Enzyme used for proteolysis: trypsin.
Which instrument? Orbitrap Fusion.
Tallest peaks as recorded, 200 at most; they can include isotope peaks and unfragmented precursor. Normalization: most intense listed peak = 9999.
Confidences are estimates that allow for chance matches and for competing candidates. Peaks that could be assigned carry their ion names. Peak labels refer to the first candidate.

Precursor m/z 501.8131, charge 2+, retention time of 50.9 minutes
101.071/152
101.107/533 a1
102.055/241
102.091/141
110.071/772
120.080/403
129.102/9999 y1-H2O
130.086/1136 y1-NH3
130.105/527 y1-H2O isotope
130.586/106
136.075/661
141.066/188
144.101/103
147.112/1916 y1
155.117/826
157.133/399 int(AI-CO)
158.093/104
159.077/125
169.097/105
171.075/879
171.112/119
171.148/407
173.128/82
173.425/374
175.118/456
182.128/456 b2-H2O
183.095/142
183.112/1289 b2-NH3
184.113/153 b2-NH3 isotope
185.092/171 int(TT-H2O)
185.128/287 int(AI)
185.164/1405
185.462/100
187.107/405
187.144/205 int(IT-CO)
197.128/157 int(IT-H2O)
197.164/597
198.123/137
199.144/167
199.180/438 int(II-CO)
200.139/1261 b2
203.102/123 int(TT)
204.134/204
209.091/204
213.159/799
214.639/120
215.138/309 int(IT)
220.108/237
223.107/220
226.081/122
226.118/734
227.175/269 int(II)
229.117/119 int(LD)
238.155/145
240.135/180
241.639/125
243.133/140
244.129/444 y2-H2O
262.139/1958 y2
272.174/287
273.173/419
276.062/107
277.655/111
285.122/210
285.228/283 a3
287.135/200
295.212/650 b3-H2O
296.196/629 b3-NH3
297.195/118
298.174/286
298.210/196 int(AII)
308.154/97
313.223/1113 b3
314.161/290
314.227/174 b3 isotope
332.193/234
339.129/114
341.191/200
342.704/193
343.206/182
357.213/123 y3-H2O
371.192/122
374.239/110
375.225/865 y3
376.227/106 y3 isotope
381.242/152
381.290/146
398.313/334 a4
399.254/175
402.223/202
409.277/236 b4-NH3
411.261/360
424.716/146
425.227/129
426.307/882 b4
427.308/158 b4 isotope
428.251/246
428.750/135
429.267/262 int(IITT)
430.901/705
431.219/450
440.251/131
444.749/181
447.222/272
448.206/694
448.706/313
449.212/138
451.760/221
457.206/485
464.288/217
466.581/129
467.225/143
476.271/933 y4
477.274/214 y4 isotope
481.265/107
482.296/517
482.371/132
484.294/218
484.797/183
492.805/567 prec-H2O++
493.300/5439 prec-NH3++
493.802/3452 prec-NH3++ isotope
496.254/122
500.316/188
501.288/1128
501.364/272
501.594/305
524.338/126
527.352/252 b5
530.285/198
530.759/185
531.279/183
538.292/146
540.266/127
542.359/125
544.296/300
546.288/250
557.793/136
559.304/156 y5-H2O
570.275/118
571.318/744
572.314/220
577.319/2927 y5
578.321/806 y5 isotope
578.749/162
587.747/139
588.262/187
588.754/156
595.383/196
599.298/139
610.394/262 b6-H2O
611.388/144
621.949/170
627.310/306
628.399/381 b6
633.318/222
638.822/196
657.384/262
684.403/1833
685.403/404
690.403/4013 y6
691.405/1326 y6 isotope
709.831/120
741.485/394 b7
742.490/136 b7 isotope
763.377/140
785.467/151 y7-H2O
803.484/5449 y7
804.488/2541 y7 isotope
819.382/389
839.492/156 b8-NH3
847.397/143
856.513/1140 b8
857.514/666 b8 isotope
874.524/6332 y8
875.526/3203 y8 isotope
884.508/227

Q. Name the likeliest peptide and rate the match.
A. KAIITTLDK
Confidence in the match: high, 99%

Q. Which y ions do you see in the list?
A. y1, y2, y3, y4, y5, y6, y7 and y8.